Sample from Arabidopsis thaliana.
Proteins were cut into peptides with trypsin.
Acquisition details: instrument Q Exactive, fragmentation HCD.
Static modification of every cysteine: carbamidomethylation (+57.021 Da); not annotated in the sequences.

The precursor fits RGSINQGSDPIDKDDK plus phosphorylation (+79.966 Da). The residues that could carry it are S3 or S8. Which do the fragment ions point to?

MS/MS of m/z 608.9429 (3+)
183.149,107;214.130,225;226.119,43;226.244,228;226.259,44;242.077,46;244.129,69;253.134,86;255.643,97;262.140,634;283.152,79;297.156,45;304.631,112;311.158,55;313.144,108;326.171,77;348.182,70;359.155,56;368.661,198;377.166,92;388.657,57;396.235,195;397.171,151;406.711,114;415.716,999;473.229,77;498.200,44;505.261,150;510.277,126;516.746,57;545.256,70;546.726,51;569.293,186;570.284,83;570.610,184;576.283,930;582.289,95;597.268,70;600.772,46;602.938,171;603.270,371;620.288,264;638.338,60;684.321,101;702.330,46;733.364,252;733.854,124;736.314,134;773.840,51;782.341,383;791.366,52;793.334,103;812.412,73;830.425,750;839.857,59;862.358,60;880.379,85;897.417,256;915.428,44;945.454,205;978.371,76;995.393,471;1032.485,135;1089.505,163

Answer: S3 (RGS(ph)INQGSDPIDKDDK). S3 fits b6(2+) at 368.661, b7(2+) at 397.171 and y10 at 1089.505; the alternative, S8, fails to.

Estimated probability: 99%
Ions assigned:
214.130 b2
244.129 y2-H2O
253.134 y4(2+)
255.643 b5-H3PO4(2+)
262.140 y2
283.152 b3-H3PO4
304.631 b5(2+)
326.171 int(DPI)
348.182 b7-H3PO4(2+)
359.155 y3-H2O
368.661 b6(2+)
377.166 y3
388.657 b7-NH3(2+)
396.235 b4-H3PO4
397.171 b7(2+)
406.711 y7-H2O(2+)
415.716 y7(2+)
473.229 y8(2+)
498.200 b9(2+)
505.261 y4
510.277 b5-H3PO4
516.746 y9(2+)
545.256 y10(2+)
546.726 b10(2+)
569.293 int(PIDKD)
576.283 precursor-H3PO4(3+)
600.772 y11-NH3(2+)
602.938 precursor-H2O(3+)
603.270 b11(2+)
620.288 y5
638.338 b6-H3PO4
684.321 int(PIDKDD)
736.314 b6
782.341 b14(2+)
793.334 b7
812.412 y7-H2O
830.425 y7
839.857 b15(2+)
862.358 b8-H2O
897.417 b9-H3PO4
945.454 y8
978.371 b9-NH3
995.393 b9
1032.485 y9
1089.505 y10